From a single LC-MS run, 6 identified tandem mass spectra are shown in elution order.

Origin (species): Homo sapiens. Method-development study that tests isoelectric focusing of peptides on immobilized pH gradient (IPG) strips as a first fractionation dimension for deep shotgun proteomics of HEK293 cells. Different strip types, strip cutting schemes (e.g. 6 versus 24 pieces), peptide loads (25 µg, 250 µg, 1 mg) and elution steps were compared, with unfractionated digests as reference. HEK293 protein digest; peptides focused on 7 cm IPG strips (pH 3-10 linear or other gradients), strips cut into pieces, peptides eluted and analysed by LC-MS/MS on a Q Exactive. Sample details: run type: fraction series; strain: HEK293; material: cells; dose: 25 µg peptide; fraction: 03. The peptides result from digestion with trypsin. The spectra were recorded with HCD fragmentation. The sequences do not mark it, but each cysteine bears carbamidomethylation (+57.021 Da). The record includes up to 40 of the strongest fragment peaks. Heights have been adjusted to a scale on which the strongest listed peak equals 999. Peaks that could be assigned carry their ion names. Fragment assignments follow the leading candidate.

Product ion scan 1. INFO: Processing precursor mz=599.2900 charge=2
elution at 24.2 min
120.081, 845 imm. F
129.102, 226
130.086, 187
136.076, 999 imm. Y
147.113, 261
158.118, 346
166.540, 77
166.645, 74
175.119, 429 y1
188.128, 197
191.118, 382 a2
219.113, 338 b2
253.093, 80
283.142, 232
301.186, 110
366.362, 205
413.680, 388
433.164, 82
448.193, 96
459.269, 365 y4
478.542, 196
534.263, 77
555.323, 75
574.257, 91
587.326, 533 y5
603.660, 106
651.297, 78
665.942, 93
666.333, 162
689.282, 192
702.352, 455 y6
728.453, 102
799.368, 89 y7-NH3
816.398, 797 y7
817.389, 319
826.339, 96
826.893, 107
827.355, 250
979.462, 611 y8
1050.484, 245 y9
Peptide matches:
  FAYNDQGQVR 0.99

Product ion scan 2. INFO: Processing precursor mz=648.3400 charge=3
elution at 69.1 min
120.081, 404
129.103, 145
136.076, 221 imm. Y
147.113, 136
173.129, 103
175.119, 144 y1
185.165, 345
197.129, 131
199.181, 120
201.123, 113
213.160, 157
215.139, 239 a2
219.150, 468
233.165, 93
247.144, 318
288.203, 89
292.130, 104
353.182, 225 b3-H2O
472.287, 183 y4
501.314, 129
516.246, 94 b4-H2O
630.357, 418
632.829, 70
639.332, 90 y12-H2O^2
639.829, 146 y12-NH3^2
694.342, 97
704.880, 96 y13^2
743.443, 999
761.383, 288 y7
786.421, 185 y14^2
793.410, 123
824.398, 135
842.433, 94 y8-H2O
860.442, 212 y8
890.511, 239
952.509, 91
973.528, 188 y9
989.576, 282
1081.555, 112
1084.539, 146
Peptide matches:
  ELQYLQGHLVSSDLSPR with an M+1 precursor 0.90

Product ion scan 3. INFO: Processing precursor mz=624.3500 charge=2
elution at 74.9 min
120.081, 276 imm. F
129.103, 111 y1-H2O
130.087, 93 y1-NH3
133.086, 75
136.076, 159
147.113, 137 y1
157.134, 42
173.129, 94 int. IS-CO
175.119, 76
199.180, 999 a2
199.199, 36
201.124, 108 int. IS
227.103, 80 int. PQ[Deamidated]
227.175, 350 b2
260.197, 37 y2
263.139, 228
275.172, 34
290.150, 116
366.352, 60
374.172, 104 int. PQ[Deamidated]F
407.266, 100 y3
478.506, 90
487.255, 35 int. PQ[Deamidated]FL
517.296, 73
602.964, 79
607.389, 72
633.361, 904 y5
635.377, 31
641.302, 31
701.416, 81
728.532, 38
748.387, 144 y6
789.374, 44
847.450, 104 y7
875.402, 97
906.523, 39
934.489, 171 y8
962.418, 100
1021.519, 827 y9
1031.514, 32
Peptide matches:
  LISSVDPQ[Deamidated]FLK 0.99

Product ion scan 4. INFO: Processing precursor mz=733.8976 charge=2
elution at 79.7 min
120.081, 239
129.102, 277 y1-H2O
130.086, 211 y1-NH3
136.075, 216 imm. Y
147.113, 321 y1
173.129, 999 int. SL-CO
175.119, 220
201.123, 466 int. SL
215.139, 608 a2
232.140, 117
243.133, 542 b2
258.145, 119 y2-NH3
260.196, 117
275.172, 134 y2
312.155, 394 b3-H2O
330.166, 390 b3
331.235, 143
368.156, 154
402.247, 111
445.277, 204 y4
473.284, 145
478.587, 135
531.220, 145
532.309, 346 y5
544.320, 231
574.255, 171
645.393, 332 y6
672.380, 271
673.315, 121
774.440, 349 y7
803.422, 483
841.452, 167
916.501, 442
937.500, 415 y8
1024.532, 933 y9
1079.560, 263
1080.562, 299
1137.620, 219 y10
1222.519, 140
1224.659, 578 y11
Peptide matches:
  LESLSYQ[Deamidated]LSGLQK 0.99

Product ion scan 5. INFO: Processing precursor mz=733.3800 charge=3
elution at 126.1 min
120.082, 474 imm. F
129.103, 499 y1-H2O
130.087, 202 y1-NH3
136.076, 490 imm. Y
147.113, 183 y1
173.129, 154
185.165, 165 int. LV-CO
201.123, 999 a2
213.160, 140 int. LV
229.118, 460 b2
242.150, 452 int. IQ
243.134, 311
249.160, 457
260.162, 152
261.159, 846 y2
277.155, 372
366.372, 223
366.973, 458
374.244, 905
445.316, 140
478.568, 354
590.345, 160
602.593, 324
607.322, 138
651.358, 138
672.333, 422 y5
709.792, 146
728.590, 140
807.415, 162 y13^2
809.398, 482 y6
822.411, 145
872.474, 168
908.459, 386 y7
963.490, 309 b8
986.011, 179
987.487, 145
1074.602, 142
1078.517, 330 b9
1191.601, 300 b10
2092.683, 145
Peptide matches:
  N[Deamidated]LVEQHIQDIVVHYTFNK 0.98

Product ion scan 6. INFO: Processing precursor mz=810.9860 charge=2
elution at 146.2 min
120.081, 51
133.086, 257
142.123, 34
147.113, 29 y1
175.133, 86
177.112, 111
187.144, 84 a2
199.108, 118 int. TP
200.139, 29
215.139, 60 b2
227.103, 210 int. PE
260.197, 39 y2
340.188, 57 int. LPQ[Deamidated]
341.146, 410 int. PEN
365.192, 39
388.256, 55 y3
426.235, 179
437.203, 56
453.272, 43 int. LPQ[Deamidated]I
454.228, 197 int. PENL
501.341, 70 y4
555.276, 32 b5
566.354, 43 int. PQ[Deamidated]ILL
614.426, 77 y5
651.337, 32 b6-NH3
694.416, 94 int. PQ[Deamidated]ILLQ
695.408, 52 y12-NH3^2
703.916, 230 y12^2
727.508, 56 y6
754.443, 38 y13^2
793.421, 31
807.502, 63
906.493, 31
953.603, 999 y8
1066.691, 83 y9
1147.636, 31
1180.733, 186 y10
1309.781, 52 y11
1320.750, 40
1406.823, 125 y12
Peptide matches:
  ITPENLPQ[Deamidated]ILLQLK 0.99